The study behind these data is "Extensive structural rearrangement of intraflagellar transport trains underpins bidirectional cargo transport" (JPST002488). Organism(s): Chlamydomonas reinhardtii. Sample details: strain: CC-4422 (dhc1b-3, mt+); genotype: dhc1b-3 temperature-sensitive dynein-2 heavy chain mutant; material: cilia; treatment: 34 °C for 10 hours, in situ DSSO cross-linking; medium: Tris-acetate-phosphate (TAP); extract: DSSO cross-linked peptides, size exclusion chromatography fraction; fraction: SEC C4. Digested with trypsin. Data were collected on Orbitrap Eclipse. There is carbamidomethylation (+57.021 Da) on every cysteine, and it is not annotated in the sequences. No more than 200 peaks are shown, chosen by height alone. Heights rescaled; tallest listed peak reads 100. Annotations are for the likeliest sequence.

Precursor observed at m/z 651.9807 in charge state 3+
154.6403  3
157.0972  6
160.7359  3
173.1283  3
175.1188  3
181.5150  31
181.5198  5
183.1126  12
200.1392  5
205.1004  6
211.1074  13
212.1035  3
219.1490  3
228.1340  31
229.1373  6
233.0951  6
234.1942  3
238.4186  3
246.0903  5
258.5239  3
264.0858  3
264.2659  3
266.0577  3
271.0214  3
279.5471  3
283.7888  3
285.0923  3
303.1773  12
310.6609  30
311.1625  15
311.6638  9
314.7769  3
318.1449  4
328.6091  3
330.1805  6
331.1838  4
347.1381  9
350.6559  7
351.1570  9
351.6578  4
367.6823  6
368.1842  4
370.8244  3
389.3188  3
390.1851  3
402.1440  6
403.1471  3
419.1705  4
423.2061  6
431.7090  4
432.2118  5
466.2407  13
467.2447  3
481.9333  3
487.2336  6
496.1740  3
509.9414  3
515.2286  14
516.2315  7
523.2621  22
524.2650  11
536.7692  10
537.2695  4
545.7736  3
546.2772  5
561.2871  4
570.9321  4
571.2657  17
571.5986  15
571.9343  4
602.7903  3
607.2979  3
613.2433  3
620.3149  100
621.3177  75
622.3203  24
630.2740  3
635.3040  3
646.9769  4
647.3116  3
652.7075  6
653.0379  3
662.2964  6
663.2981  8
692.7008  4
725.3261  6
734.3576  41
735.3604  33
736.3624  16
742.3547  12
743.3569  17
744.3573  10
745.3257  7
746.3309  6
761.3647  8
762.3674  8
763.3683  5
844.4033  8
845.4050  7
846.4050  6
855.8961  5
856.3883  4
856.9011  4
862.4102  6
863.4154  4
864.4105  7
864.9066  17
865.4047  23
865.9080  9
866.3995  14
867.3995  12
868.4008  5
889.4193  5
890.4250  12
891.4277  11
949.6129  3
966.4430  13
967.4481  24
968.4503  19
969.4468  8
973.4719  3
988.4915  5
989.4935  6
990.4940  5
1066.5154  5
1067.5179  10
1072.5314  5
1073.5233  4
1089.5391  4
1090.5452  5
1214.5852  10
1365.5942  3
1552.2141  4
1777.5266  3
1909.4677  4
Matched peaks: 175.12 = y(1) | 303.18 = y(3) | 466.24 = y(4) | 523.26 = y(5) | 620.31 = y(6) | 310.66 = y(6)^2 | 734.36 = y(7) | 367.68 = y(7)^2 | 865.40 = y(8) | 966.44 = y(9) | 228.13 = b(2) | 742.35 = b(7) | 889.42 = b(8) | 988.49 = b(9) | 1089.54 = b(10) | 211.11 = b(2)-17 | 725.33 = b(7)-17 | 200.14 = a(2) | 205.10 = internal TM-28 | 212.10 = internal NP | 233.10 = internal TM | 246.09 = internal MN | 318.14 = internal PGY | 347.14 = internal TMN | 402.14 = internal PSCG | 515.23 = internal PSCGI | 662.30 = internal PSCGIF | 229.14 = b(2) 13C | 311.16 = y(6)^2 13C | 311.66 = y(6)^2 13C2 | 368.18 = y(7)^2 13C | 403.15 = internal PSCG 13C | 467.24 = y(4) 13C | 516.23 = internal PSCGI 13C | 524.27 = y(5) 13C | 621.32 = y(6) 13C | 622.32 = y(6) 13C2 | 735.36 = y(7) 13C | 736.36 = y(7) 13C2 | 989.49 = b(9) 13C | 990.49 = b(9) 13C2
ID: LNPSCGIFVTMNPGYAGR (prob. 0.99)
Formula: C85H132N24O25S2 | Calculated mass: 1952.9237 Da | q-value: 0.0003 | Species: Chlamydomonas reinhardtii | Observed mass: 1952.920 Da